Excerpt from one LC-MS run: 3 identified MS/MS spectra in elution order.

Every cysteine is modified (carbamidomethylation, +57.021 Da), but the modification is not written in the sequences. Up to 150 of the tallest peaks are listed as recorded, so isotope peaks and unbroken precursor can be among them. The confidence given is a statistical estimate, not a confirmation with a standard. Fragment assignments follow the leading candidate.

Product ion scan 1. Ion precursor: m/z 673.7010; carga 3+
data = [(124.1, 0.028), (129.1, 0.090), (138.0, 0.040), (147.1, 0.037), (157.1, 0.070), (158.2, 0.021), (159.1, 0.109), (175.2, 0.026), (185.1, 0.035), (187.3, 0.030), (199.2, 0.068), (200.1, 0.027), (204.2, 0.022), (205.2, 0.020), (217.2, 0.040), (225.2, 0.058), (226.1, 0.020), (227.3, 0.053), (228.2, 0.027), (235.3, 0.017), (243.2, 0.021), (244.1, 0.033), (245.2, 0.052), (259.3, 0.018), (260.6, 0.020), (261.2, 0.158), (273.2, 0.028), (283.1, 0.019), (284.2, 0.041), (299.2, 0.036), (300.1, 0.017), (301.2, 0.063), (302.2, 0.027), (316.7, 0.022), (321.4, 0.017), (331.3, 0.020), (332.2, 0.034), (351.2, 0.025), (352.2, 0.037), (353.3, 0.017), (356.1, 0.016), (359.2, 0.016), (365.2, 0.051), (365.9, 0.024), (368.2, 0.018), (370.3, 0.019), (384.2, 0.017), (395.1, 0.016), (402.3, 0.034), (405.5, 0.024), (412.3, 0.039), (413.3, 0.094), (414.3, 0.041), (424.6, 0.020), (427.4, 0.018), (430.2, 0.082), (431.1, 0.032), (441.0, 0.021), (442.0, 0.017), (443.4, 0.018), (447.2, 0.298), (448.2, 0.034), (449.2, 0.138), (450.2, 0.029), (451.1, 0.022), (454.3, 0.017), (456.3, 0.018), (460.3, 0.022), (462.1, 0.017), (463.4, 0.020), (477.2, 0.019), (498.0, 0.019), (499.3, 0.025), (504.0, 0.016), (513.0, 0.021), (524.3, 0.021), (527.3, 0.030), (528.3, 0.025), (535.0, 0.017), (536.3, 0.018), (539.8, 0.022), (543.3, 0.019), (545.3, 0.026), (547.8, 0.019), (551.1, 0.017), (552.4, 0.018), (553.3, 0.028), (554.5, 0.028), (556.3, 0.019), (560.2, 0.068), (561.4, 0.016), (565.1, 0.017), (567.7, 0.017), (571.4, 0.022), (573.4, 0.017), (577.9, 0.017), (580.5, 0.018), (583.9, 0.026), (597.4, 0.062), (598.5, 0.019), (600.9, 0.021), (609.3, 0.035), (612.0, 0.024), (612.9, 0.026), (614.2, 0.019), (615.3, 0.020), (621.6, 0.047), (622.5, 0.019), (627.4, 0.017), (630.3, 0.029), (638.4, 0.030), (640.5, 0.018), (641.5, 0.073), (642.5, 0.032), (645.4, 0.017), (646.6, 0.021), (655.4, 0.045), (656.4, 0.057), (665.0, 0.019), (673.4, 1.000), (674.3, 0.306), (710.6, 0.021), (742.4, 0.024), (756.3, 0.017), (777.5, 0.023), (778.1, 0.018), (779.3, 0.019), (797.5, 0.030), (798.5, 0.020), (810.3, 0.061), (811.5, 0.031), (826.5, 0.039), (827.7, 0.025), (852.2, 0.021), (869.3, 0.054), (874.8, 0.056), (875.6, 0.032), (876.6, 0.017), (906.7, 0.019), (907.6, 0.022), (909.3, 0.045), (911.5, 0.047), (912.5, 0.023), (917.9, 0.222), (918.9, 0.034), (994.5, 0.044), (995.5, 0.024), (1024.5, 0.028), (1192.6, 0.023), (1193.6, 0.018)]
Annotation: y1 (175.2) | b2 (185.1) | y3 (359.2) | b7^2 (365.2) | y4 (460.3) | y9^2 (513.0) | b11^2 (554.5) | y5 (597.4) | y5 13C (598.5) | y12^2 (645.4) | y14^2 (742.4) | y7 (797.5) | b8 (826.5) | b8 13C (827.7) | y16^2 (869.3) | y8 (911.5) | y8 13C (912.5) | y17^2 (917.9) | b10 (994.5) | b10 13C (995.5) | y9 (1024.5) | y11 (1192.6) | y11 13C (1193.6)
Interpretation: SPPPRPPPPAINSLHTSPR isolated at M+1 [high, 99%]
Modifications: none; Molecular formula: C90H144N28O25; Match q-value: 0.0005

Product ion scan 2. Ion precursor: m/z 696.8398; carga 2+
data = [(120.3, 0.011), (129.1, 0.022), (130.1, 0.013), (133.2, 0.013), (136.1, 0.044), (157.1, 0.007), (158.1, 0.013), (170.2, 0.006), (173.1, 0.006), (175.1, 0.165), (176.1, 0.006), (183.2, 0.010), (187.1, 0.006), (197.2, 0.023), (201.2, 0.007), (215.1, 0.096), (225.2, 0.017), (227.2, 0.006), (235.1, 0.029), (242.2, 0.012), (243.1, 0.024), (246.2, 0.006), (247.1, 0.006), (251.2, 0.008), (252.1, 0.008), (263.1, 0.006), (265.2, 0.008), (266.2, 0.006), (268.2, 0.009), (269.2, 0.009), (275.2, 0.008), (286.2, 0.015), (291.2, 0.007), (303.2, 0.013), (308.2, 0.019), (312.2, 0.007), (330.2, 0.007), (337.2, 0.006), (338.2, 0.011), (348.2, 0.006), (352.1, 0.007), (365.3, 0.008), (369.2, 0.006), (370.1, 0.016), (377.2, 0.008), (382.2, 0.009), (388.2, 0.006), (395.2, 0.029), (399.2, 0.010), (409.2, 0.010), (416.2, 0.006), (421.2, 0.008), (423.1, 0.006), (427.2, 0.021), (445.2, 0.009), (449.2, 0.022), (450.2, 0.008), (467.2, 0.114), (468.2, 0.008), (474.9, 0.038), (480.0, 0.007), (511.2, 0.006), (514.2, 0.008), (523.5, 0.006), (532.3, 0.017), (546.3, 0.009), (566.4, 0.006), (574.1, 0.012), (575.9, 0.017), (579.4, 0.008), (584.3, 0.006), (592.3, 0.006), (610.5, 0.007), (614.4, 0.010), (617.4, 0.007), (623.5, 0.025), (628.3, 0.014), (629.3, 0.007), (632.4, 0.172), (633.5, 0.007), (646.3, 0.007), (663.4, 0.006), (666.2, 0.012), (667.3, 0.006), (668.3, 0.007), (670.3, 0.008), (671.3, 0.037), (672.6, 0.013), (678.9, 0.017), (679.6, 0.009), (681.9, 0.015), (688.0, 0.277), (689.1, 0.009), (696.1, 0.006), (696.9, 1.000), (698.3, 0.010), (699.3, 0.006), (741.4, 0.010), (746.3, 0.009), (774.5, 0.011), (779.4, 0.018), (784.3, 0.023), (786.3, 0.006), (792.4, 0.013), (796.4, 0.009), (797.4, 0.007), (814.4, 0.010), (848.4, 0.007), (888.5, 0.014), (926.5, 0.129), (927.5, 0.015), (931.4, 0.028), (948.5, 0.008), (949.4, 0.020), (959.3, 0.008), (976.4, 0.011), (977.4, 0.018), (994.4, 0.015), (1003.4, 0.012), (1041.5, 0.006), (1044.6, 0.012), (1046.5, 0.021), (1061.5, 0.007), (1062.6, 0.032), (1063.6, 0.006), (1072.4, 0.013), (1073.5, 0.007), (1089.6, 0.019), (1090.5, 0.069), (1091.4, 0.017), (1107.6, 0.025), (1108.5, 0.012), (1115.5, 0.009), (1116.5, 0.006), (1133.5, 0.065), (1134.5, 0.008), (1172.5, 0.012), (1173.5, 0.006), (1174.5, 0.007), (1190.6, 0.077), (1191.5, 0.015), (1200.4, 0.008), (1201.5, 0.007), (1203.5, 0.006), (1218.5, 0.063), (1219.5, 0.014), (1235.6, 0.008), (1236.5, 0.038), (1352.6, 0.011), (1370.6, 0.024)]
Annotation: imm(Y) (136.1) | y1-H2O (157.1) | y1 (175.1) | a2 (215.1) | b2 (243.1) | y2 (303.2) | b3-H2O (312.2) | b3 (330.2) | y3-NH3 (399.2) | y3 (416.2) | b4-H2O (449.2) | b4-H2O 13C (450.2) | b4 (467.2) | b4 13C (468.2) | y4 (579.4) | y10-H2O^2 (623.5) | y10^2 (632.4) | prec-H2O^2 (688.0) | y6 (779.4) | b7-H2O (796.4) | b7 (814.4) | y7 (926.5) | y7 13C (927.5) | b8 (977.4) | y8-NH3 (1046.5) | a9 (1062.6) | b9-H2O (1072.4) | b9-H2O 13C (1073.5) | b9 (1090.5) | b9 13C (1091.4) | y9-NH3 (1133.5) | y9-NH3 13C (1134.5) | a10 (1190.6) | b10 (1218.5) | b10 13C (1219.5)
Interpretation: ELSDFISYLQR with a sodium ion in place of a proton (+21.982 Da) (unlocalised) [fairly high, 90%]

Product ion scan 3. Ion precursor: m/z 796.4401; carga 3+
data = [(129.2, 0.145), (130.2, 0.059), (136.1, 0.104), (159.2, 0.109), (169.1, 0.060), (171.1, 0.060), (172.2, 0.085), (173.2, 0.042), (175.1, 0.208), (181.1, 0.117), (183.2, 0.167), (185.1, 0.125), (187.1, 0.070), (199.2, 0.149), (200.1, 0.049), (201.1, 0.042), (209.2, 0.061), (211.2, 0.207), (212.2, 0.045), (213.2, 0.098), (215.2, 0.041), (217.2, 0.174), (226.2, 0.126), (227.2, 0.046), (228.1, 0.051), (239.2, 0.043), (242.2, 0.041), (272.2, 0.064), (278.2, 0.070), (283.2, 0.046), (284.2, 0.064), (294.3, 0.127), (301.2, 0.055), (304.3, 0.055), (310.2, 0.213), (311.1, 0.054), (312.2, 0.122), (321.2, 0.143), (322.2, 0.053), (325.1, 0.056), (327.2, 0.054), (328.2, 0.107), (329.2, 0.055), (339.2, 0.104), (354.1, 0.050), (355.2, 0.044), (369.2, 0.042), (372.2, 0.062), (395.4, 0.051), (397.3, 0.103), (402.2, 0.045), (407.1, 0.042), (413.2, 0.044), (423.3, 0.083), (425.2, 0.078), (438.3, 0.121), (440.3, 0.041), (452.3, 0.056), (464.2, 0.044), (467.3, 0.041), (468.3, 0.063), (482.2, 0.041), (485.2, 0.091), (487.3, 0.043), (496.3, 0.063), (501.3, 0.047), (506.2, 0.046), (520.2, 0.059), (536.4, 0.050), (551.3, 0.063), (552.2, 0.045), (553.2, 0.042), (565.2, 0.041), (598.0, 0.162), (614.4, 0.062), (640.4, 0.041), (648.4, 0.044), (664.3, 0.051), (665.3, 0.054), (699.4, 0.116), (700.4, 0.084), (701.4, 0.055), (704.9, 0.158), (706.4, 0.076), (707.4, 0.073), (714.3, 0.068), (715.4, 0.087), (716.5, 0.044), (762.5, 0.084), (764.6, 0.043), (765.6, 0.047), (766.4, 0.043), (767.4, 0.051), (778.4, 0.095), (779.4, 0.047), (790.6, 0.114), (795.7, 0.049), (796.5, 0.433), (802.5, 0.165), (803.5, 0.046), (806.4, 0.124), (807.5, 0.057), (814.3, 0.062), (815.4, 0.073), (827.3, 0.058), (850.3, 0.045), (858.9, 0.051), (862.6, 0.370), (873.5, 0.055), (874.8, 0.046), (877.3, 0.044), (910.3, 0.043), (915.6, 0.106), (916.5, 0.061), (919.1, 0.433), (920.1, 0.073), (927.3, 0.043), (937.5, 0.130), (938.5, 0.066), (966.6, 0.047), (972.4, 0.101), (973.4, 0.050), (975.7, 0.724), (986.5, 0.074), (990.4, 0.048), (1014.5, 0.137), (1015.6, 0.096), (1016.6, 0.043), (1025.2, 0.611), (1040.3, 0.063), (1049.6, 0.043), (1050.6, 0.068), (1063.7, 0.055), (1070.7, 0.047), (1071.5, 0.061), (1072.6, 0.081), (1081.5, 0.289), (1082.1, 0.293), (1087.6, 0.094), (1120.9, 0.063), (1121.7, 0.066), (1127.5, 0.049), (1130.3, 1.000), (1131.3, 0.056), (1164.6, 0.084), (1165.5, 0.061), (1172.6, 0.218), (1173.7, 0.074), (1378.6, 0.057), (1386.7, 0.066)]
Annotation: y1 (175.1) | b2 (226.2) | b3-H2O (321.2) | b3 (339.2) | y3 (402.2) | b4 (438.3) | y5 (614.4) | b6 (664.3) | y6 (715.4) | y6 13C (716.5) | y14^2 (762.5) | prec-H2O^3 (790.6) | y7 (802.5) | y7 13C (803.5) | y16^2 (862.6) | y8 (915.6) | y8 13C (916.5) | y17^2 (919.1) | y18^2 (975.7) | y19^2 (1025.2) | a10 or y20-H2O^2 (1072.6) | y20^2 (1081.5) | y21^2 (1130.3) | y11 (1172.6) | y11 13C (1173.7) | y13 (1386.7)
Interpretation: KPLVIIAEDVDGEALSTLVLNR, carrying a sodium ion in place of a proton (+21.982 Da) at an undetermined site [fairly high, 90%]

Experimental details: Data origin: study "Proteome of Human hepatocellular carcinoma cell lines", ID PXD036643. The sample is from Homo sapiens. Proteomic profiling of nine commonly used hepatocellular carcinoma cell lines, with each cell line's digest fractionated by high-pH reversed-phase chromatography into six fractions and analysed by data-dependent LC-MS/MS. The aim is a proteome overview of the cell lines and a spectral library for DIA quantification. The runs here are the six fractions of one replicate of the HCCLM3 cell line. Recorded for this sample: run type: fraction series; strain: HCCLM3; material: cultured cells; health: hepatocellular carcinoma; medium: DMEM with 10% fetal bovine serum; extract: whole-cell lysate tryptic peptides, high-pH reversed-phase fractionated; fraction: 6. Proteolysis was carried out with trypsin. MS2 spectra: HCD, acquired on Q Exactive HF. The fragment scans are low resolution (about ±0.5 m/z).